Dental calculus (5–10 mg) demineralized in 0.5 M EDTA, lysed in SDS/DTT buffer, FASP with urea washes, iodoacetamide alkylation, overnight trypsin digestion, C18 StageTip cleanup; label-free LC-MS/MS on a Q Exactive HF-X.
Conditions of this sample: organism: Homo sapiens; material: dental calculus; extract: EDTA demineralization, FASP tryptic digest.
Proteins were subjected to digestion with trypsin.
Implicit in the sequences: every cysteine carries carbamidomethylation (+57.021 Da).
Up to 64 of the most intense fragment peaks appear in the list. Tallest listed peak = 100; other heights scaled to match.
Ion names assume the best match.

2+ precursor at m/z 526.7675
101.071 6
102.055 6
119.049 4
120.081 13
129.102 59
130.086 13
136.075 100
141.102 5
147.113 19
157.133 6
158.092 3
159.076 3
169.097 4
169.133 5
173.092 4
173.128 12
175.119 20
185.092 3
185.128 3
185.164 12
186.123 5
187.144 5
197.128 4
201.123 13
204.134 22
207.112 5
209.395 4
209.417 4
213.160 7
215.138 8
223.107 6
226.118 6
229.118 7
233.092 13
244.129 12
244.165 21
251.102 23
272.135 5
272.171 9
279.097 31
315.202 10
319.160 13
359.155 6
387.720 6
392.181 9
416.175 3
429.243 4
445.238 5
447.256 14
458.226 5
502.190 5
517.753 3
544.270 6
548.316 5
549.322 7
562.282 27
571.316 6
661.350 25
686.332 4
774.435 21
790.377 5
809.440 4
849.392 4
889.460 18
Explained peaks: y1 +K 147.11, y2 +G 204.13, y3 +D 319.16, y4 +K 447.26, y5 +D 562.28, y6 +V 661.35, y7 +L 774.44, y7++ 387.72, y8 +D 889.46, y8++ 445.24, b2 +YD 279.10, b3 +L 392.18, b7 849.39, y1-H2O 129.10, y1-NH3 130.09, y2-H2O 186.12, y4-H2O 429.24, y5-H2O 544.27, a2 251.10, internal LV-CO 185.16, internal DL-CO 201.12, internal LV 213.16, internal DL 229.12, internal DK 244.13, internal DKD 359.16, internal DKDG 416.18, internal VDKD 458.23, imm(Y) 136.08
Possible sequences:
1. YDLVDKDGK (99%)
Mass error: +1.8 ppm
Share of listed intensity explained: 67%
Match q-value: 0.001
Observed mass: 1051.520 Da
Stretches of unproven order: none